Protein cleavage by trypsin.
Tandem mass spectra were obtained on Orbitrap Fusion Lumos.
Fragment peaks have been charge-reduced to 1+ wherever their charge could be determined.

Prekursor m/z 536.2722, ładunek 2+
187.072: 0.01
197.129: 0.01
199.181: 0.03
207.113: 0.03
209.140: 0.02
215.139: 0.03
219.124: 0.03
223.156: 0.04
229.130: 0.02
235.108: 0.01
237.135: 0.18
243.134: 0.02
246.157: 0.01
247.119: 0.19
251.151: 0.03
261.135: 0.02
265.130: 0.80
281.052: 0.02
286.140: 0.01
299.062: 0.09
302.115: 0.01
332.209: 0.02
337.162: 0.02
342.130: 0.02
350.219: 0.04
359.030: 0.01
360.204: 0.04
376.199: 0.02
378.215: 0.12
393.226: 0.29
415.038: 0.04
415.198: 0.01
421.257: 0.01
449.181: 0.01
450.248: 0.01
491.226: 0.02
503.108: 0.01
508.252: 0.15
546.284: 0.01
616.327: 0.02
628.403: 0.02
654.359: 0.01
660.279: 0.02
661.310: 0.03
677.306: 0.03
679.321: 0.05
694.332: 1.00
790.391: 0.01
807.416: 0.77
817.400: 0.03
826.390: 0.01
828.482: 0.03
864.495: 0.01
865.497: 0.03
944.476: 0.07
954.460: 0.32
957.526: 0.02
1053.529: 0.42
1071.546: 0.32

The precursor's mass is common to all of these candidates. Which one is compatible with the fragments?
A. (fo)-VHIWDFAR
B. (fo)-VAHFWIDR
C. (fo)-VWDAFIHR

A

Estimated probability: 0.85
What each peak is: {"223.156": "int(HI-CO)", "229.130": "y2-NH3+", "237.135": "a2+", "246.157": "y2+", "247.119": "b2-H2O+", "251.151": "int(HI)", "265.130": "b2+", "302.115": "int(WD)", "350.219": "a3+", "360.204": "b3-H2O+", "376.199": "y3-NH3+", "378.215": "b3+", "393.226": "y3+", "415.198": "int(IWD)", "449.181": "int(WDF)", "491.226": "y4-NH3+", "508.252": "y4+", "546.284": "b4-H2O+", "661.310": "b5-H2O+", "677.306": "y5-NH3+", "679.321": "b5+", "694.332": "y5+", "790.391": "y6-NH3+", "807.416": "y6+", "826.390": "b6+", "944.476": "y7+", "1071.546": "prec+"}